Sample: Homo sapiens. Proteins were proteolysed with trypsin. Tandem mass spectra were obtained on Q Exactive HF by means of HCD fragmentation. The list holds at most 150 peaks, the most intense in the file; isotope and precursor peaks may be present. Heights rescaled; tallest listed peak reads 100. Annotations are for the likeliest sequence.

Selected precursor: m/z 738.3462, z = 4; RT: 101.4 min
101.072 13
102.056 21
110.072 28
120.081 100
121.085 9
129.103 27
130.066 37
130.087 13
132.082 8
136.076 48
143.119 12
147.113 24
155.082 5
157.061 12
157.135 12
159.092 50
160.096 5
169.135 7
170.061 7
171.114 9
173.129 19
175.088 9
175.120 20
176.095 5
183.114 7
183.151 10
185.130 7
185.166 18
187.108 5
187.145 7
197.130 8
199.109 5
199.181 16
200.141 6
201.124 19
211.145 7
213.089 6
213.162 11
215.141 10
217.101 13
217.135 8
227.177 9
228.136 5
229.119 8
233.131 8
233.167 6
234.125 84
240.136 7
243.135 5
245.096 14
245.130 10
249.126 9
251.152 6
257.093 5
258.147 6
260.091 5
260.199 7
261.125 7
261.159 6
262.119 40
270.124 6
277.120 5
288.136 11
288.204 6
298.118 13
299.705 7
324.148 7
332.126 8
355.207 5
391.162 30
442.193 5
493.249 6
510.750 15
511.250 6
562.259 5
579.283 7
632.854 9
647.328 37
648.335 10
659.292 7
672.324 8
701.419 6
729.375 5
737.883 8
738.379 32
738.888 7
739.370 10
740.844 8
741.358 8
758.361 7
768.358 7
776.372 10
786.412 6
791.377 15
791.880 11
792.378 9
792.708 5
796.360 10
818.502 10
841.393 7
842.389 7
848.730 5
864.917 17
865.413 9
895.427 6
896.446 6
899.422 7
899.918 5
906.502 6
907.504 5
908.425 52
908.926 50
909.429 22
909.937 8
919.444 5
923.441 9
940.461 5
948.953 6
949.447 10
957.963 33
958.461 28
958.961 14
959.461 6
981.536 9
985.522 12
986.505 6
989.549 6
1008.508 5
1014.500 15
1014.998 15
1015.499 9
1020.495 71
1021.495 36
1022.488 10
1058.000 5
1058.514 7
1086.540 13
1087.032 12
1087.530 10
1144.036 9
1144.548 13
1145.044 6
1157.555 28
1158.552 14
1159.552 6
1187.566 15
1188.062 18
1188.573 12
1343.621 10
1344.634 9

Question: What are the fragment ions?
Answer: y1 +R = 175.120, y5 = 647.328, y6 +E = 776.372, y7 +F = 923.441, y8 +P = 1020.495, y8++ = 510.750, y9 +H = 1157.555, y9++ = 579.283, y10 +W = 1343.621, y10++ = 672.324, y11++ +H = 740.844, y12++ +T = 791.377, y13++ +F = 864.917, y14++ +S = 908.425, y15++ +V = 957.963, y16++ +L = 1014.500, y17++ +S = 1058.000, y18++ +G = 1086.540, y19++ +D = 1144.036, y20++ +S = 1187.566, b2 +NF = 262.119, b3 +E = 391.162, y6-H2O = 758.361, y14-H2O++ = 899.422, y15-H2O++ = 948.953, y15-NH3++ = 949.447, b2-NH3 = 245.096, a2 = 234.125, internal SL-CO = 173.129, internal SL-H2O = 183.114, internal LV-CO = 185.166, internal VS = 187.108, internal SL = 201.124, internal LV = 213.162, internal PF-CO = 217.135, internal GSL-H2O = 240.136, internal PF = 245.130, internal FT = 249.126, internal GSL = 258.147, internal SDG = 260.091, internal FE = 277.120, internal HW = 324.148, imm. E = 102.056, imm. H = 110.072, imm. F = 120.081, imm. W = 159.092, imm. F M+1 = 121.085, imm. W M+1 = 160.096, y8++ M+1 = 511.250, y5 M+1 = 648.335, y12++ M+1 = 791.880, y12++ M+2 = 792.378, y13++ M+1 = 865.413, y14-H2O++ M+1 = 899.918, y14++ M+1 = 908.926, y14++ M+2 = 909.429, y14++ M+3 = 909.937, y15++ M+1 = 958.461, y15++ M+2 = 958.961, y15++ M+3 = 959.461, y16++ M+1 = 1014.998, y16++ M+2 = 1015.499, y8 M+1 = 1021.495, y9 M+1 = 1158.552, y9 M+2 = 1159.552, y20++ M+1 = 1188.062, y20++ M+2 = 1188.573, y10 M+1 = 1344.634

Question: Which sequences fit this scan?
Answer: NFEWSDGSLVSFTHWHPFEPNNFR, secure

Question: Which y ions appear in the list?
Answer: y1, y5, y6, y7, y8, y9, y10, y11, y12, y13, y14, y15, y16, y17, y18, y19 and y20.

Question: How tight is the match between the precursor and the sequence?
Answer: With a calculated m/z of 738.3388, the error comes to +10.1 ppm.

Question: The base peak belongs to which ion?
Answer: At m/z 120.081 the ion is imm. F, which denotes the immonium ion of phenylalanine.